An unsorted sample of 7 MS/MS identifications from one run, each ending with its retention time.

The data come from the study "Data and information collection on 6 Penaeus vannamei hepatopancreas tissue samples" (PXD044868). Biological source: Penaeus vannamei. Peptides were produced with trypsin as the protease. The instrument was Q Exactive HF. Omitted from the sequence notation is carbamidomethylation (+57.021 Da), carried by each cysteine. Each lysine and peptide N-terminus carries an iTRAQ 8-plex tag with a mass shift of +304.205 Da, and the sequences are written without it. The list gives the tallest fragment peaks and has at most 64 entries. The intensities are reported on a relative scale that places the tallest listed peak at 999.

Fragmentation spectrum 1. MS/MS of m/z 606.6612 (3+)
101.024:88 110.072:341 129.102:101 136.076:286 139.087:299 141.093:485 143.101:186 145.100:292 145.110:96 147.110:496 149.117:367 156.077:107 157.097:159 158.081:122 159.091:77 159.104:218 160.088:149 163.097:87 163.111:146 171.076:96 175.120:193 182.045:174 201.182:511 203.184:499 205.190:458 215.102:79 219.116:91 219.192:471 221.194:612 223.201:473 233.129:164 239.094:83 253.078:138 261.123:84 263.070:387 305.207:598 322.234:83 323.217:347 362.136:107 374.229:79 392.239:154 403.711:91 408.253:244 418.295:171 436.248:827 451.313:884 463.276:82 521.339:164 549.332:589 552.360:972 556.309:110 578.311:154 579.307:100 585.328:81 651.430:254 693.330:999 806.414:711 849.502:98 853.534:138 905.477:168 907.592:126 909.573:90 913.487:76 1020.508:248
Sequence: SADDLVDM[Oxidation]VTK - confident
Fragment ions:
| m/z | ion |
|---|---|
| 451.313 | y1 |
| 552.360 | y2 |
| 651.430 | y3 |
| 913.487 | y5 |
| 392.239 | b1 |
| 463.276 | b2 |
| 578.311 | b3 |
| 693.330 | b4 |
| 806.414 | b5 |
| 905.477 | b6 |
| 1020.508 | b7 |
| 585.328 | prec-CH4SO+++ |
| 362.136 | VDM[Oxidation] internal |
| 305.207 | tag ion |
Retention time: 37.1 min

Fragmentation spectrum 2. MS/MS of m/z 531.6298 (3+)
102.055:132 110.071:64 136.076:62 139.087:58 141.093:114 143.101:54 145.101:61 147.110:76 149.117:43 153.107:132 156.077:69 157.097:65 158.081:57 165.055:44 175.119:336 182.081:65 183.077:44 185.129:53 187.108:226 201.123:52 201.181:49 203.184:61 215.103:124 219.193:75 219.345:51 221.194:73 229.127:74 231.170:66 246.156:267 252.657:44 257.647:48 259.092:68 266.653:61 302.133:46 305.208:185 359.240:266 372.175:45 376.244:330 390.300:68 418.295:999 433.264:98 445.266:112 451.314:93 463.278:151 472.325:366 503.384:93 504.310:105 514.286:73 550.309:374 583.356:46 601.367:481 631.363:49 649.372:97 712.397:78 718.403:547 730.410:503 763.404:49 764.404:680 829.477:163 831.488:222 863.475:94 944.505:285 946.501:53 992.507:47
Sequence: ASSVDVEELIAR - confident
Fragment ions:
| m/z | ion |
|---|---|
| 175.119 | y1 |
| 246.156 | y2 |
| 359.240 | y3 |
| 472.325 | y4 |
| 601.367 | y5 |
| 730.410 | y6 |
| 829.477 | y7 |
| 944.505 | y8 |
| 376.244 | b1 |
| 463.278 | b2 |
| 550.309 | b3 |
| 649.372 | b4 |
| 764.404 | b5 |
| 863.475 | b6 |
| 992.507 | b7 |
| 229.127 | y2-NH3 |
| 583.356 | y5-H2O |
| 712.397 | y6-H2O |
| 445.266 | b2-H2O |
| 631.363 | b4-H2O |
| 185.129 | IA internal |
| 187.108 | SV internal |
| 215.103 | VD internal |
| 259.092 | EE internal |
| 302.133 | SVD internal |
| 372.175 | EEL internal |
| 102.055 | imm E |
Retention time: 45.6 min

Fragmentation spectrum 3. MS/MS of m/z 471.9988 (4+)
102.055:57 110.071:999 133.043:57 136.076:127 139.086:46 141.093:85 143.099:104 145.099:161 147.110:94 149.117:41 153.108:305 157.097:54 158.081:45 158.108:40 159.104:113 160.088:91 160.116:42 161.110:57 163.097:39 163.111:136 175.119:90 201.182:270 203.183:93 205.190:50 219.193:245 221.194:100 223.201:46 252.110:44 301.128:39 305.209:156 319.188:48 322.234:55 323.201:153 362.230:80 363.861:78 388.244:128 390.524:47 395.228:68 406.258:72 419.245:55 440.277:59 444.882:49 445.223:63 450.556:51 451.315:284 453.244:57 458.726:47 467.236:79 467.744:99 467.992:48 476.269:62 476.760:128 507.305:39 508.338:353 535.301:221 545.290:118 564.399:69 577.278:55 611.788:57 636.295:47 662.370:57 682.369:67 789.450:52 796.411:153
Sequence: TEFNHYGSHGK - confident
Fragment ions:
| m/z | ion |
|---|---|
| 451.315 | y1 |
| 508.338 | y2 |
| 323.201 | y3++ |
| 789.450 | y5 |
| 395.228 | y5++ |
| 476.760 | y6++ |
| 545.290 | y7++ |
| 363.861 | y7+++ |
| 406.258 | b1 |
| 535.301 | b2 |
| 682.369 | b3 |
| 796.411 | b4 |
| 467.236 | b5++ |
| 577.278 | b7++ |
| 458.726 | b5-NH3++ |
| 611.788 | b8-H2O++ |
| 507.305 | a2 |
| 467.744 | prec-NH3++++ |
| 252.110 | NH internal |
| 301.128 | HY internal |
| 102.055 | imm E |
| 110.071 | imm H |
| 136.076 | imm Y |
| 305.209 | tag ion |
| 467.992 | prec-NH3++++ iso1 |
Retention time: 21.4 min

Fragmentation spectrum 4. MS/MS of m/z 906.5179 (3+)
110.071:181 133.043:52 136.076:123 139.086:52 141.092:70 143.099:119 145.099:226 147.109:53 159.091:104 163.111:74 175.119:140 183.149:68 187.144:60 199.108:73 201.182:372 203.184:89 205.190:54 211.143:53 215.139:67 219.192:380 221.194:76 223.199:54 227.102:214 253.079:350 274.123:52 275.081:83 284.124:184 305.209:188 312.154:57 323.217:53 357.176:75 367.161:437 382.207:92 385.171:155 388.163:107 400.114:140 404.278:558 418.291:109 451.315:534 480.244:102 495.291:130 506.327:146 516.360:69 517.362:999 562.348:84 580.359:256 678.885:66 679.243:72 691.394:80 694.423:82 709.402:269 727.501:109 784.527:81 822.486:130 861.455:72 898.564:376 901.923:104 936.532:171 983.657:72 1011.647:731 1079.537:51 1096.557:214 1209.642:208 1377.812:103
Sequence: VIPIGNLPEGTIICNLEEK - confident
Fragment ions:
| m/z | ion |
|---|---|
| 451.315 | y1 |
| 580.359 | y2 |
| 709.402 | y3 |
| 822.486 | y4 |
| 936.532 | y5 |
| 1096.557 | y6 |
| 1209.642 | y7 |
| 404.278 | b1 |
| 517.362 | b2 |
| 727.501 | b4 |
| 784.527 | b5 |
| 898.564 | b6 |
| 1011.647 | b7 |
| 562.348 | y2-H2O |
| 691.394 | y3-H2O |
| 1079.537 | y6-NH3 |
| 1377.812 | b11-H2O |
| 983.657 | a7 |
| 183.149 | IP-CO internal |
| 187.144 | TI-CO internal |
| 199.108 | PE-CO internal |
| 211.143 | IP internal |
| 215.139 | TI internal |
| 227.102 | PE internal |
| 274.123 | IC internal |
| 275.081 | CN internal |
| 284.124 | PEG internal |
| 357.176 | NLE internal |
| 382.207 | PIGN internal |
| 385.171 | PEGT internal |
| 388.163 | ICN internal |
| 495.291 | PIGNL internal |
| 133.043 | imm C(cam) |
| 305.209 | tag ion |
Retention time: 54.5 min

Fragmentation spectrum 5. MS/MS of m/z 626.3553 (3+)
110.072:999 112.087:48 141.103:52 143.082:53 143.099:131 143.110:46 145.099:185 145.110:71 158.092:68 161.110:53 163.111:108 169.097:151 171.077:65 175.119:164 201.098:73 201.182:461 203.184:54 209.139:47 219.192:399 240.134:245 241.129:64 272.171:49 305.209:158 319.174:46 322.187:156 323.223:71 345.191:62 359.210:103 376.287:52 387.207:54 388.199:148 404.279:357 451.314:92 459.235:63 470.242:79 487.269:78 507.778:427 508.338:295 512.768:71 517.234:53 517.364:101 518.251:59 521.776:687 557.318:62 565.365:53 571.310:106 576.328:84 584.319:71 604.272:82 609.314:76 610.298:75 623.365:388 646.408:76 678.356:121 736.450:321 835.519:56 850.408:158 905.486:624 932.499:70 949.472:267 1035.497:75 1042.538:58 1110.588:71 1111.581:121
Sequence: VIESGDHVIN[Deamidated]GK - confident
Fragment ions:
| m/z | ion |
|---|---|
| 451.314 | y1 |
| 508.338 | y2 |
| 623.365 | y3 |
| 736.450 | y4 |
| 835.519 | y5 |
| 404.279 | b1 |
| 517.364 | b2 |
| 646.408 | b3 |
| 905.486 | b6 |
| 1042.538 | b7 |
| 521.776 | b7++ |
| 571.310 | b8++ |
| 512.768 | b7-H2O++ |
| 376.287 | a1 |
| 110.072 | imm H |
Retention time: 30.7 min

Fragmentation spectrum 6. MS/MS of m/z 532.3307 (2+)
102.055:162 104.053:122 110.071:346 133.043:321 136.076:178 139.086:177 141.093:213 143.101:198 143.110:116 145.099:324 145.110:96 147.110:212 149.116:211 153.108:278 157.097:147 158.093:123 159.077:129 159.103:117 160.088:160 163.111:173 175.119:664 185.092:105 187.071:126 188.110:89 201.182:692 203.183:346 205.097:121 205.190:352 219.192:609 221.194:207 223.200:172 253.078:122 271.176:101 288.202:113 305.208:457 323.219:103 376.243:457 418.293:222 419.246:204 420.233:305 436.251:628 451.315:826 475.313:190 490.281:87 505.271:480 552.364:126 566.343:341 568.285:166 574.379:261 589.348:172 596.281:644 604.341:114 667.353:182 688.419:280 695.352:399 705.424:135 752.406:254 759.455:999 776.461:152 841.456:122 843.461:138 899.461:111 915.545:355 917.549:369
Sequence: AVVMALR - confident
Fragment ions:
| m/z | ion |
|---|---|
| 175.119 | y1 |
| 288.202 | y2 |
| 490.281 | y4 |
| 589.348 | y5 |
| 688.419 | y6 |
| 376.243 | b1 |
| 475.313 | b2 |
| 574.379 | b3 |
| 705.424 | b4 |
| 776.461 | b5 |
| 158.093 | y1-NH3 |
| 271.176 | y2-NH3 |
| 104.053 | imm M |
Retention time: 38.1 min

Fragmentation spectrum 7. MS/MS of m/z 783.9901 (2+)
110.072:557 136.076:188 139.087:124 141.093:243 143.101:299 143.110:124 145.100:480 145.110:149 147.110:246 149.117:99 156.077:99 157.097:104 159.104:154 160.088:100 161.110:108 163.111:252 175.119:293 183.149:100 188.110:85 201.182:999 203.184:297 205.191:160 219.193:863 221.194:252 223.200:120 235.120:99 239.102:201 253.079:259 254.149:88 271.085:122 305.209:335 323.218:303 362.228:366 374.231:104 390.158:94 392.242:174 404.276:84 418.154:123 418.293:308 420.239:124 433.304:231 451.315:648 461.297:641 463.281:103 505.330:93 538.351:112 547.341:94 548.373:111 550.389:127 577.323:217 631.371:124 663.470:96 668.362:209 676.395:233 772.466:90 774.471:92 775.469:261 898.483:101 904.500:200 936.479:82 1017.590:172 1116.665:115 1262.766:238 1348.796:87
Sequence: SANVVELVK - confident
Fragment ions:
| m/z | ion |
|---|---|
| 451.315 | y1 |
| 550.389 | y2 |
| 663.470 | y3 |
| 392.242 | b1 |
| 463.281 | b2 |
| 577.323 | b3 |
| 676.395 | b4 |
| 775.469 | b5 |
| 904.500 | b6 |
| 1017.590 | b7 |
| 1116.665 | b8 |
| 433.304 | y1-H2O |
Retention time: 38.2 min